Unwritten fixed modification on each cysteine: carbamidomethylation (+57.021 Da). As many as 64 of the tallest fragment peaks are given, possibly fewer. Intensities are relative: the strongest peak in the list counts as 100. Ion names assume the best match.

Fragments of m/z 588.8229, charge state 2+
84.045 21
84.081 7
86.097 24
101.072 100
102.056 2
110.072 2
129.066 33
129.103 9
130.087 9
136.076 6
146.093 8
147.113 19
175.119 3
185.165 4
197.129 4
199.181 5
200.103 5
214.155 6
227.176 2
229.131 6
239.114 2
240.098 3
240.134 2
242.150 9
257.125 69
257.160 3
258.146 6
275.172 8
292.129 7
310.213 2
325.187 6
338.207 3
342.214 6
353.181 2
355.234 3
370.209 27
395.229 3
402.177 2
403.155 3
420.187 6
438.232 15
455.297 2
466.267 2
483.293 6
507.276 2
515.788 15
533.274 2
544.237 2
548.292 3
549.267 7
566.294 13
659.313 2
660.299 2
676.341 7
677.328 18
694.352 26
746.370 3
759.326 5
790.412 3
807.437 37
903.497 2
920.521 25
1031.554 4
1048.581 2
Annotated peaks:
  147.113 y1 +K
  275.172 y2 +Q
  438.232 y3 +Y
  566.294 y4 +Q
  694.352 y5 +Q
  807.437 y6 +I
  920.521 y7 +L
  1048.581 y8 +Q
  129.066 b2 +GA
  257.125 b3 +Q
  370.209 b4 +L
  483.293 b5 +I
  129.103 y1-H2O
  130.087 y1-NH3
  257.160 y2-H2O
  258.146 y2-NH3
  548.292 y4-H2O
  549.267 y4-NH3
  677.328 y5-NH3
  790.412 y6-NH3
  903.497 y7-NH3
  1031.554 y8-NH3
  239.114 b3-H2O
  240.098 b3-NH3
  353.181 b4-NH3
  466.267 b5-NH3
  101.072 a2
  229.131 a3
  342.214 a4
  455.297 a5
  199.181 int LI-CO
  200.103 int AQ
  214.155 int QL-CO
  227.176 int LI
  242.150 int QL
  292.129 int QY
  355.234 int QLI
  420.187 int QQY
  533.274 int IQQY
  84.045 immonium Q-NH3
  84.081 immonium K-NH3
  86.097 immonium L/I
  136.076 immonium Y
Candidates, best first:
1. GAQLIQQYQK: 0.99
Modifications: none
Error: +1.2 ppm
Bonds covered: 8 of 9
Precursor neutral mass: 1175.631 Da

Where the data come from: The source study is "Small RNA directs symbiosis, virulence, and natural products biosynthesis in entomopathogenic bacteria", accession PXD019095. The specimen is from Photorhabdus laumondii. The peptides come from proteins digested with trypsin. MS used: Q Exactive.